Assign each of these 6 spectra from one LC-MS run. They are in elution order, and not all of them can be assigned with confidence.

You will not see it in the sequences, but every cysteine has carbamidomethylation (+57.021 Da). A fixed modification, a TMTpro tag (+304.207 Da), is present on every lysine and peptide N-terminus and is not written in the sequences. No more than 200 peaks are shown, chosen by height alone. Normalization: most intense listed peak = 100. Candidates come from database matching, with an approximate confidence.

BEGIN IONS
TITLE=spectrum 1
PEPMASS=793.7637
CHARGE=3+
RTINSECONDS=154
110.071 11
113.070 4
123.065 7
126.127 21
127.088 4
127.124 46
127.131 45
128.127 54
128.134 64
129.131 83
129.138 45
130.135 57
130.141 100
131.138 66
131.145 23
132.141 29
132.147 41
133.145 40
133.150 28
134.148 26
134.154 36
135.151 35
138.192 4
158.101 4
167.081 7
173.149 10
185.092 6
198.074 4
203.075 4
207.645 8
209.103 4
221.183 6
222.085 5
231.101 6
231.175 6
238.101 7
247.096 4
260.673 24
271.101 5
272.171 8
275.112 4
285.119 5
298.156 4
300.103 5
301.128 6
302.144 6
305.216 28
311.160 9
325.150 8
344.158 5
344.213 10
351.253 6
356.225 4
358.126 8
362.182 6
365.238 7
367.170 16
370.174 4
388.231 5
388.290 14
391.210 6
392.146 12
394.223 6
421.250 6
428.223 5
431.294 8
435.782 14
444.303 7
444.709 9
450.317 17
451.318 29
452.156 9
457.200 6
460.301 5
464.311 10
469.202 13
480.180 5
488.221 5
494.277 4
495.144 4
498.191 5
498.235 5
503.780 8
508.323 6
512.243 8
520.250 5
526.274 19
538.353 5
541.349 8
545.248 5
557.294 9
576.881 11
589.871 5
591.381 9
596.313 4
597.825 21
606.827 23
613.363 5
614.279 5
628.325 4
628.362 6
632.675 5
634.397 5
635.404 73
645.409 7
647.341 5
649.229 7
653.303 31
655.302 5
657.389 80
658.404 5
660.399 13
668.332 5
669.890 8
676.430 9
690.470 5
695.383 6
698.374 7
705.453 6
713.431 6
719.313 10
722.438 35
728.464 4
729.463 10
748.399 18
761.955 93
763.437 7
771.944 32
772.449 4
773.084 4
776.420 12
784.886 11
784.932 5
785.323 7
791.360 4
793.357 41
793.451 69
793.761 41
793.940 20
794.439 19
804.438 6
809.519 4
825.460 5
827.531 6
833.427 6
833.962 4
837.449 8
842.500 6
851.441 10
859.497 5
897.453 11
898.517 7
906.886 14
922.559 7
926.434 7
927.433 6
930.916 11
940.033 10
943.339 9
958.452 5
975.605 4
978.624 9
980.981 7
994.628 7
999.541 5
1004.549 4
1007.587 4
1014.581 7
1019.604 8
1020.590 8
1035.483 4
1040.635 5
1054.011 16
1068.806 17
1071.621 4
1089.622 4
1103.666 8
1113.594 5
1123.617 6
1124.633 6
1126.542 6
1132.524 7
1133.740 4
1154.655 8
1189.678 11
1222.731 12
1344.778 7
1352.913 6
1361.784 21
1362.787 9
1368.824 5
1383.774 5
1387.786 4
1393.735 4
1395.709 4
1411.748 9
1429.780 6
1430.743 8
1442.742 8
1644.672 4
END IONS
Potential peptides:
#1 PGPTPSGTNVGSSGRSPSK with an M+1 precursor | 30%
#2 PGPTPSGTN[+0.9840]VGSSGRSPSK | 30%
#3 none of these | 40%
The extra dalton could be deamidation or an isotope peak.
Annotated peaks, taking the likeliest candidate: tag reporter 130.141, tag reporter 129.131, b(4) 657.389, y(3) 635.404, tag reporter 131.138, tag reporter 128.134, tag reporter 130.135, tag reporter 128.127, tag reporter 127.124, tag reporter 129.138, tag reporter 127.131, tag reporter 132.147, tag reporter 133.145, tag reporter 134.154, y(4) 722.438, tag reporter 135.151, y(1) 451.318, tag reporter 132.141, tag ion 305.216, tag reporter 133.150, tag reporter 134.148, y(2)-H2O 2+ 260.673, tag reporter 131.145, tag reporter 126.127, a(2) 431.294, b(9) 1113.594, b(8) 999.541, y(2) 538.353

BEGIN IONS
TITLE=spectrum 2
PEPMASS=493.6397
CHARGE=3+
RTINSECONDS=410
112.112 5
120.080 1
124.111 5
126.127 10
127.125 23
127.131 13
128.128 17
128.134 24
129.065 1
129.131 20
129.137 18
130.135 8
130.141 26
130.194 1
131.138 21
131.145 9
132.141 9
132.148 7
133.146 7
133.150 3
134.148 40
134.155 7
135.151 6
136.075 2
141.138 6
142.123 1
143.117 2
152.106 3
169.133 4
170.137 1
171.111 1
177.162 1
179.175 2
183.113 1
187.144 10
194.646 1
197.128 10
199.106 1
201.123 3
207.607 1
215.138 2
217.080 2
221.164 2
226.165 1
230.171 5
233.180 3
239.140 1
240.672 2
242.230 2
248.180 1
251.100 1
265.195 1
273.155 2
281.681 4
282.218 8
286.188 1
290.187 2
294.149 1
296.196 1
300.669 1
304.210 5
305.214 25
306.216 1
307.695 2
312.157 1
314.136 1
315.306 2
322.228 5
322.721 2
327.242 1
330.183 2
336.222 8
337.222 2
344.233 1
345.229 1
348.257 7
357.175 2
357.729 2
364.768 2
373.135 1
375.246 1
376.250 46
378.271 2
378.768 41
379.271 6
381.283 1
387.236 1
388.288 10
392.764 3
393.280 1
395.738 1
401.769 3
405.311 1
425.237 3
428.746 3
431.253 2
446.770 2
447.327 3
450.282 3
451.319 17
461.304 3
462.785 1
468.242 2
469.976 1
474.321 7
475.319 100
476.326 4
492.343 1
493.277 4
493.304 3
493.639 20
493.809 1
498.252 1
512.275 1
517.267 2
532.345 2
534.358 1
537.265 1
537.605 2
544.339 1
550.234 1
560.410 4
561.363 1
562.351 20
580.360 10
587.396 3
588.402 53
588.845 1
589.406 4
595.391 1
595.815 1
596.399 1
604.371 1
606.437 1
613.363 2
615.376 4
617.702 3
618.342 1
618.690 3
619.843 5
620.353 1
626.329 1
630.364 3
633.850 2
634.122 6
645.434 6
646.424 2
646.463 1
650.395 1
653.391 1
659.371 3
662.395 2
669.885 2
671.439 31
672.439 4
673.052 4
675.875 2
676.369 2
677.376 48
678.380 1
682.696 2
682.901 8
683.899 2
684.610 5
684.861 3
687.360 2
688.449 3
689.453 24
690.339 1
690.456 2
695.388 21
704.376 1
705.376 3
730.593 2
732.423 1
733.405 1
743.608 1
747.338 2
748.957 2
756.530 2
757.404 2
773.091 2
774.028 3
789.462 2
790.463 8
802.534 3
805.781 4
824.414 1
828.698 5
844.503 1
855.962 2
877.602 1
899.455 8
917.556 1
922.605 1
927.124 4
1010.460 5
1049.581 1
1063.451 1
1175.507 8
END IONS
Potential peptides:
#1 AVLTID[-18.0106]EK | 80%
#2 AVLTIDE[-18.0106]K | 5%
The site of the modification is ambiguous.
Annotated peaks, taking the likeliest candidate: b(2) 475.319, b(3) 588.402, y(3) 677.376, b(1) 376.250, tag reporter 134.148, b(4)-H2O 671.439, tag reporter 130.141, tag ion 305.214, tag reporter 128.134, b(4) 689.453, tag reporter 127.125, tag reporter 131.138, tag reporter 129.131, y(2)-H2O 562.351, precursor 3+ 493.639, tag reporter 129.137, tag reporter 128.128, y(1) 451.319, tag reporter 127.131, int. LT-CO 187.144, tag reporter 126.127, y(2) 580.360, int. LT-H2O 197.128, tag reporter 131.145, tag reporter 132.141, tag reporter 130.135, y(4) 790.463, tag reporter 132.148, tag reporter 134.155, a(1) 348.257, tag reporter 133.146, tag reporter 135.151, b(4)-H2O iso1 672.439, a(3) 560.410, b(2) iso1 476.326, y(2)-H2O 2+ 281.681, b(3) iso1 589.406, b(5) 802.534, tag reporter 133.150, int. LTID[-18.0106] 425.237, y(3)-H2O 659.371, a(2) 447.327, b(4) iso1 690.456, y(3)-H2O 2+ 330.183, int. LT 215.138, y(3) iso1 678.380, y(4) 2+ 395.738, int. TID[-18.0106] 312.157, y(1) 2+ 226.165, tag ion iso1 306.216

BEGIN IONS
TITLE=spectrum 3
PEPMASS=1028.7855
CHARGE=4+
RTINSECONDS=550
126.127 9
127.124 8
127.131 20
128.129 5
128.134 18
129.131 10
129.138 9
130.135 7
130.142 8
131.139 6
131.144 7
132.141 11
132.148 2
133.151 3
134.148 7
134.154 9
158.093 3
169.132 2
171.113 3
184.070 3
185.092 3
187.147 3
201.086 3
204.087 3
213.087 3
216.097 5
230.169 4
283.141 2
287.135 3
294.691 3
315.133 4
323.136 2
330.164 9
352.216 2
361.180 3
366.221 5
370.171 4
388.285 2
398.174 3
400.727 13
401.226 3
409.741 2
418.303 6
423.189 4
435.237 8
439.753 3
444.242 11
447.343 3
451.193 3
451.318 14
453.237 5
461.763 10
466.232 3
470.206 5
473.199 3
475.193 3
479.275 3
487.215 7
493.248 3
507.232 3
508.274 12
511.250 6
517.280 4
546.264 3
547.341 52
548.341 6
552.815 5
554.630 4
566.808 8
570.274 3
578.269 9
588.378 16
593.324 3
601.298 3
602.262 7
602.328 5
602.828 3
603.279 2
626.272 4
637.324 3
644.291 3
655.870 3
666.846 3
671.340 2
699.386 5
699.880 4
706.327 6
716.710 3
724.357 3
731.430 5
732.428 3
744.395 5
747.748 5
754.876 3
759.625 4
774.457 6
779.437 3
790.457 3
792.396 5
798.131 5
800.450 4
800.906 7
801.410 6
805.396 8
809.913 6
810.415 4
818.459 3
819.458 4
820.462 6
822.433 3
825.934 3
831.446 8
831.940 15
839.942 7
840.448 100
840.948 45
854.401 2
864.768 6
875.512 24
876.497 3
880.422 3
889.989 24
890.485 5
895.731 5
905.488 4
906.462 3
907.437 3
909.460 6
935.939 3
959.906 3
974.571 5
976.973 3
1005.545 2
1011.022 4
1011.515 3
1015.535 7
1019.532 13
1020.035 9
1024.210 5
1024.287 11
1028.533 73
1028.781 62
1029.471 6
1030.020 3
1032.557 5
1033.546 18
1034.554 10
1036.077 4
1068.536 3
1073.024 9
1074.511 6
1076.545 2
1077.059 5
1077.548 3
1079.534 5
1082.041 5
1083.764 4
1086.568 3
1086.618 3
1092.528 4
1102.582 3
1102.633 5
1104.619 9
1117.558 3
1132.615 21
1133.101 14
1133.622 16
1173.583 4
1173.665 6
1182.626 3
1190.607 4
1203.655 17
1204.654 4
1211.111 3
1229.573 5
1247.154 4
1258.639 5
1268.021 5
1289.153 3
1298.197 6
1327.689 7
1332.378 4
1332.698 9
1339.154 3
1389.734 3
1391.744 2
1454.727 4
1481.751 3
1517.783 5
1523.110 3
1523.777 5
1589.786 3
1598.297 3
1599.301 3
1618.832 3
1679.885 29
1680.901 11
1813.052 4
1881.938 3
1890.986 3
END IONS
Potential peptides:
#1 IEPSSSQVAEGQTLDLNCVVPGQSHAQVTWHK with an M+1 precursor | 99%
Cleavages seen: 26 of 31
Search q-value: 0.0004
Protein match: Basement membrane-specific heparan sulfate proteoglycan core protein (HSPG2, P98160)
Annotated peaks: y(12) 2+ 840.448, precursor 4+ 1028.533, precursor 4+ iso1 1028.781, b(2) 547.341, y(12) 2+ iso1 840.948, y(12) 1679.885, y(13) 2+ 889.989, y(4) 875.512, b(8) 1132.615, tag reporter 127.131, tag reporter 128.134, b(7) 1033.546, b(9) 1203.655, b(8) iso1 1133.622, y(2) 588.378, y(12)-NH3 2+ 831.940, y(17) 2+ 1133.101, y(1) 451.318, y(15) 2+ 1019.532, y(12) iso1 1680.901, tag reporter 132.141, precursor-NH3 4+ 1024.287, tag reporter 129.131, b(7) iso1 1034.554, tag reporter 134.154, int. TLD 330.164, a(8) 1104.619, tag reporter 126.127, int. PGQSHA 578.269, y(15) 2+ iso1 1020.035, tag reporter 129.138, tag reporter 127.124, tag reporter 130.142, y(12)-H2O 2+ 831.446, tag reporter 131.144, int. PSSSQ 487.215, tag reporter 130.135, b(7)-H2O 1015.535, tag reporter 134.148, y(3) 774.457, b(2) iso1 548.341, y(7) 1173.665, b(1) 418.303, tag reporter 131.139, int. SQ 216.097, b(12) 1517.783, y(5) 974.571, y(6) 1102.633, y(9) 2+ 699.386, b(4) 731.430, tag reporter 128.129, y(13) 2+ iso1 890.485, y(18) 2+ 1190.607, y(19) 2+ 1247.154, b(5) iso1 819.458, y(15)-NH3 2+ 1011.022, b(9) iso1 1204.654, y(23) 2+ 1454.727, b(5)-H2O 800.450, int. PGQS 370.171, b(6) 905.488, int. AE 201.086, y(20)-NH3 2+ 1289.153, b(5) 818.459, int. PS 185.092, int. GQT 287.135, b(4) iso1 732.428, y(15)-NH3 2+ iso1 1011.515, a(5) 790.457, y(24)-NH3 2+ 1481.751, b(11) 1389.734, int. VA 171.113, tag reporter 133.151, b(13) 1618.832, int. PGQSH 507.232, y(2) 2+ 294.691, y(8) 2+ 655.870, y(5)-NH3 2+ 479.275, int. PGQ 283.141, y(16) 2+ 1076.545, tag reporter 132.148

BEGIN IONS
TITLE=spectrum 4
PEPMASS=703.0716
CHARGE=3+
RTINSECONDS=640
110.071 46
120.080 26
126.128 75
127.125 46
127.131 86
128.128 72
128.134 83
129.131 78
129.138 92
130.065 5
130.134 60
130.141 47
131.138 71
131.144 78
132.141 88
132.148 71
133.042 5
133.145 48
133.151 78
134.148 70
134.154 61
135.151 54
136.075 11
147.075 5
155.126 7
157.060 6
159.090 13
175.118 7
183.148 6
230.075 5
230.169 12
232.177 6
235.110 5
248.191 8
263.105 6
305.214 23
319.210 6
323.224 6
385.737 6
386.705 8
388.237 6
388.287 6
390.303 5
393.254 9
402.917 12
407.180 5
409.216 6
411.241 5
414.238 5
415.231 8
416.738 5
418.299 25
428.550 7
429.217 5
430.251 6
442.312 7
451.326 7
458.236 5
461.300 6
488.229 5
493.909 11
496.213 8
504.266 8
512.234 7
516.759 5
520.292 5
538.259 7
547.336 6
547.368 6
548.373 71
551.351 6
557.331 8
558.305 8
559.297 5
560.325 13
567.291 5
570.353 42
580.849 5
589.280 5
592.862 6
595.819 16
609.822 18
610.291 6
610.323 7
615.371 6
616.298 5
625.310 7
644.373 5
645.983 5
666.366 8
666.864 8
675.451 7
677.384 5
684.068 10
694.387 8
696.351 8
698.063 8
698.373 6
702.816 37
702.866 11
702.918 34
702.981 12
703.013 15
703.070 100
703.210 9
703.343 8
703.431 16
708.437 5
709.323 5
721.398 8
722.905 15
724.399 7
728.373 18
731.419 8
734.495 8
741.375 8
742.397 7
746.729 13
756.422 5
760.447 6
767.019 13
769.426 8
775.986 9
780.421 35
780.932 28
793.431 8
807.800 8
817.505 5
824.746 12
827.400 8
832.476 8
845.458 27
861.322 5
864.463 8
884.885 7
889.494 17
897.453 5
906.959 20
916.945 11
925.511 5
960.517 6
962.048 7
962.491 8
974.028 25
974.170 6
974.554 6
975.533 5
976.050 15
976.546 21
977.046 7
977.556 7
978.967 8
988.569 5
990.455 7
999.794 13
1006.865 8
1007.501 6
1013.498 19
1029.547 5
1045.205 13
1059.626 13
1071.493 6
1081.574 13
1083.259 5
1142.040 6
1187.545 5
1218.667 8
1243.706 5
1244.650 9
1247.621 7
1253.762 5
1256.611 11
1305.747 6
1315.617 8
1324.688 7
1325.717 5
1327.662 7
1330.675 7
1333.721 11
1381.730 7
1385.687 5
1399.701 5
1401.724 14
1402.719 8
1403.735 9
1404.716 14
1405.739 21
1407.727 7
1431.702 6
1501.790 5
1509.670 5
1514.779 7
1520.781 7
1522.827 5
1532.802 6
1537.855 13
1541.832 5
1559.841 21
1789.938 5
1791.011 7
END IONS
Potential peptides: no reliable match

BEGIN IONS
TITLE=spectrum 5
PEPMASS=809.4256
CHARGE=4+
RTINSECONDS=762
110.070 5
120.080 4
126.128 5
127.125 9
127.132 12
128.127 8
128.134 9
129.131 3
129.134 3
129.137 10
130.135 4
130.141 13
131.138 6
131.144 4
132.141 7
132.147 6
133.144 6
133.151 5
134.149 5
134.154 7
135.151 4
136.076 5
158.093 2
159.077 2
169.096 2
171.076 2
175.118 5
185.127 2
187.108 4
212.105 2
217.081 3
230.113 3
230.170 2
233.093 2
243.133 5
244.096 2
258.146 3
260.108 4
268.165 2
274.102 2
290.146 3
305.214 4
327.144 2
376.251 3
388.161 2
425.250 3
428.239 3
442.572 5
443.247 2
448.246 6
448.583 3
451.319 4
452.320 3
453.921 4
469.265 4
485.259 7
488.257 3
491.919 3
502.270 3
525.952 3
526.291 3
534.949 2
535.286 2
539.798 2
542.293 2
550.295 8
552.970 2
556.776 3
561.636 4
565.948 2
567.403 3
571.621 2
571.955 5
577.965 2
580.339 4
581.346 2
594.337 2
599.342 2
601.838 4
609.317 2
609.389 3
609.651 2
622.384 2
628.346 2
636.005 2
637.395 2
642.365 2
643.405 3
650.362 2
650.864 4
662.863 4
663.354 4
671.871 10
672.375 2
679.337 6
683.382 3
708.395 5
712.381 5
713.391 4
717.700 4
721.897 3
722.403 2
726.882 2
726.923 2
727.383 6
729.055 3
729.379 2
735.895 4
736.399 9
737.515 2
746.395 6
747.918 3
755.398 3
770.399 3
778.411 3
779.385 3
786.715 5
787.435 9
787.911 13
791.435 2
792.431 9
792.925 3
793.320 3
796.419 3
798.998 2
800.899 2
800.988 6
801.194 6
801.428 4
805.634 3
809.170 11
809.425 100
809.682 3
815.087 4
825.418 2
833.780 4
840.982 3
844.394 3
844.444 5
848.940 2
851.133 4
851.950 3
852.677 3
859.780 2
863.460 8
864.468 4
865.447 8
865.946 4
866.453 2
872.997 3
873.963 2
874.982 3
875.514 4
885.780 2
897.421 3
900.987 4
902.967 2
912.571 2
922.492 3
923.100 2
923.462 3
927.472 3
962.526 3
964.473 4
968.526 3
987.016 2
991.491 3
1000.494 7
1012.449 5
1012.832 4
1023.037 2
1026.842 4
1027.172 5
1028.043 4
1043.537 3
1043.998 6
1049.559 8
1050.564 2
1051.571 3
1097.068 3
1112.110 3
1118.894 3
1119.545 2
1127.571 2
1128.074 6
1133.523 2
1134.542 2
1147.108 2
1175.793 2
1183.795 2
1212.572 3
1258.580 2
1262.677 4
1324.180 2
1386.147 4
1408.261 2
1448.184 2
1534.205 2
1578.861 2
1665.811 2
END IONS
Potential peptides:
#1 HN[+0.9840]QRPTFRQMQLENVSVALEFLDR with an M+1 precursor | 60%
#2 HNQ[+0.9840]RPTFRQMQLENVSVALEFLDR with an M+1 precursor | 20%
#3 HNQRPTFRQ[+0.9840]MQLENVSVALEFLDR with an M+1 precursor | 5%
Protein match: Filamin-A (FLNA, P21333)
Annotated peaks, taking the likeliest candidate: precursor 4+ iso1 809.425, tag reporter 130.141, tag reporter 127.132, precursor 4+ 809.170, tag reporter 129.137, b(8) 2+ 671.871, y(6) 792.431, tag reporter 128.134, tag reporter 127.125, b(9) 2+ iso1 736.399, y(7) 863.460, y(4) 550.295, tag reporter 128.127, b(11) 2+ 865.447, y(9) 1049.559, tag reporter 134.154, tag reporter 132.141, y(5) 679.337, b(16)-NH3 2+ 1128.074, b(8) 3+ 448.246, tag reporter 131.138, tag reporter 132.147, b(9)-NH3 2+ 727.383, tag reporter 133.144, tag reporter 134.149, tag reporter 133.151, y(1) 175.118, immonium H 110.070, tag reporter 126.128, b(8)-NH3 2+ 663.354, b(9) 2+ 735.895, tag reporter 135.151, tag reporter 131.144, y(11) 1262.677, tag reporter 130.135, y(7) iso1 864.468, b(10) 2+ 801.428, tag ion 305.214, immonium F 120.080, b(11) 2+ iso1 865.946, b(8)-H2O 2+ 662.863, b(15) 3+ 729.055, b(14) 2+ 1043.537, precursor 4+ iso2 809.682, tag reporter 129.131, int. SVA 258.146, y(8) 962.526, y(2) 290.146, tag reporter 129.134, b(8) 3+ iso1 448.583, b(8) 2+ iso1 672.375, b(11) 2+ iso2 866.453, b(9)-H2O 2+ 726.882, b(16)-H2O 2+ 1127.571, y(9) iso1 1050.564, y(1)-NH3 158.093

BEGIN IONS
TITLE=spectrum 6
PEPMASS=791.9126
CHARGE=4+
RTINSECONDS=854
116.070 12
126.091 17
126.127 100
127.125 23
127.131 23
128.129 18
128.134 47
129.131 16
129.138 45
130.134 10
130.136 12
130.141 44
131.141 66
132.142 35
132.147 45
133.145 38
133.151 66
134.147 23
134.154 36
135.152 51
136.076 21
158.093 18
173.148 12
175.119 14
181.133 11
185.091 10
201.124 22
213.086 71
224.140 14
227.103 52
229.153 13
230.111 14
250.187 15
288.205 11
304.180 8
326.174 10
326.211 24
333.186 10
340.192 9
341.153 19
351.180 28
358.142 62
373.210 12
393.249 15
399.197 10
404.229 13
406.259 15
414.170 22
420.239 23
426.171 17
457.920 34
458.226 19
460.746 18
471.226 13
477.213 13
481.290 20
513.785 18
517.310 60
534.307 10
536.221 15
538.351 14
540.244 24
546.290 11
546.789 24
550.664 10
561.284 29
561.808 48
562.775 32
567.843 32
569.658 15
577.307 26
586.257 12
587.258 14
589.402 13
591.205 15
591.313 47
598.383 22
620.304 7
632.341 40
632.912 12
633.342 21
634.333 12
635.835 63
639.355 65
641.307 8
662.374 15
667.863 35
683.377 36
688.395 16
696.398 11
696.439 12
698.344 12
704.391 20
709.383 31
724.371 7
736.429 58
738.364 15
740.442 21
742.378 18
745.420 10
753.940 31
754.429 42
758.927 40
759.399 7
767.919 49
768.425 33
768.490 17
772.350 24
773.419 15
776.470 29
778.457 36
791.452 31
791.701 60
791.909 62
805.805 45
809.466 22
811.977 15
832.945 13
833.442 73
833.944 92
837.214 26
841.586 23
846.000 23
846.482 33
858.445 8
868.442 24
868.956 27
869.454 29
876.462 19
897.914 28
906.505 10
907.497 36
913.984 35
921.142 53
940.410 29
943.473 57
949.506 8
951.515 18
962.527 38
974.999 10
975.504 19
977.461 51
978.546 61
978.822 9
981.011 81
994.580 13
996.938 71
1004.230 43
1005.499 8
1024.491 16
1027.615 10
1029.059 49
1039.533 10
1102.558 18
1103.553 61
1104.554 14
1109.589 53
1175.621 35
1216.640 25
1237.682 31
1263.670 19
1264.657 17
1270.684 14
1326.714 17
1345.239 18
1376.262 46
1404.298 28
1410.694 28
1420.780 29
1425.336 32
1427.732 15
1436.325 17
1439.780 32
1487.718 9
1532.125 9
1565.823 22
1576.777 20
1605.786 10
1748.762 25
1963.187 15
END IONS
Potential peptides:
#1 DFYKN[+0.9840]GTVMAPDLPEMLDLAGTR with an M+1 precursor | 65%
#2 none of these | 35%
Annotated peaks: tag reporter 126.127, b(9) 2+ iso1 833.944, b(9) 2+ 833.442, tag reporter 133.151, tag reporter 131.141, b(5) 2+ 639.355, y(10) iso1 1103.553, y(5) 517.310, tag reporter 135.152, b(8) 2+ 767.919, tag reporter 128.134, tag reporter 132.147, tag reporter 129.138, tag reporter 130.141, b(8)-H2O 2+ 758.927, y(6) 632.341, tag reporter 133.145, tag reporter 134.154, b(6) 2+ 667.863, tag reporter 132.142, b(8) 2+ iso1 768.425, b(7)-H2O 2+ 709.383, b(10) 2+ iso1 869.454, y(13)-NH3 1410.694, b(10) 2+ 868.956, tag reporter 127.125, tag reporter 127.131, b(1) 420.239, tag reporter 134.147, y(6) iso1 633.342, immonium Y 136.076, b(12) 2+ iso1 975.504, y(8) 876.462, y(10) 1102.558, y(1)-NH3 158.093, tag reporter 128.129, tag reporter 129.131, y(13) 1427.732, y(10) iso2 1104.554, y(1) 175.119, y(4) 404.229, y(7) 2+ 373.210, tag reporter 130.136, y(7) 745.420, tag reporter 130.134, y(3) 333.186, b(12) 2+ 974.999, y(8)-H2O 858.445, y(9) 1005.499, b(8)-NH3 2+ 759.399

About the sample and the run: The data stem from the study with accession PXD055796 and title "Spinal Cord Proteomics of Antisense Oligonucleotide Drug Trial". This sample is of Homo sapiens origin. The sample: run type: fraction series; material: spinal cord tissue; extract: high-pH reversed-phase peptide fraction; fraction: 87. Proteolysis: trypsin. For these measurements the instrument was Orbitrap Astral and fragmentation was done by HCD.